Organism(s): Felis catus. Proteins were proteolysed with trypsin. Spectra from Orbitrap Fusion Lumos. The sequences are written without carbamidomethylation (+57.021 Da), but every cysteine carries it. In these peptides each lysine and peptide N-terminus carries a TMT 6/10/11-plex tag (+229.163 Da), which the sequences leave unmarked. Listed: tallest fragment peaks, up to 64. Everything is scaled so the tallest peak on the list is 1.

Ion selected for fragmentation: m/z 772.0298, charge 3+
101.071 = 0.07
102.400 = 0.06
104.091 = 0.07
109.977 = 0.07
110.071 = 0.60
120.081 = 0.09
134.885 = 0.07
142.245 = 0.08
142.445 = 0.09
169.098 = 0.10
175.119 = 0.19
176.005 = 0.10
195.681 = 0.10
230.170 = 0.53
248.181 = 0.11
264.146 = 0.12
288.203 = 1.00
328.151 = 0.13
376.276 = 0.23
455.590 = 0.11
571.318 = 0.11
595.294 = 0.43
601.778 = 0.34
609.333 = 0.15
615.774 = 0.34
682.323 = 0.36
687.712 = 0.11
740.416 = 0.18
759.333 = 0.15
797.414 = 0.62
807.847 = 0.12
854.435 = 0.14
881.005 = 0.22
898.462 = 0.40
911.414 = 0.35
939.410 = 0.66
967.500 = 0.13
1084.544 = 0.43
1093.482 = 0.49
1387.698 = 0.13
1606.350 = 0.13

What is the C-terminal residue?
Arginine, written R.

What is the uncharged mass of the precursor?
It comes to 2313.068 Da, via (m/z − 1.00728) × 3.

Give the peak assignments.
175.119 [y1 +R], 288.203 [y2 +L], 571.318 [y5 +APD], 797.414 [y7 +PE], 898.462 [y8 +T], 1084.544 [y9 +W], 595.294 [b3 +SYD], 682.323 [b4 +S], 939.410 [b6 +PC], 1093.482 [b8 +PG], 615.774 [b9(2+) +H], 759.333 [b11(2+) +WT], 911.414 [a6], 169.098 [int AP], 328.151 [int TPE], 110.071 [H immonium], 230.170 [intact tag]

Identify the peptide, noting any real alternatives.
{"SYDSPCPGHWTPEAPDLR": "near certain, 99%"}

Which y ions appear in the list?
y1, y2, y5, y7, y8 and y9.

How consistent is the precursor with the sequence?
m/z calculated: 772.0302. Resulting error: -0.5 ppm.

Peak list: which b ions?
b3, b4, b6, b8, b9 and b11.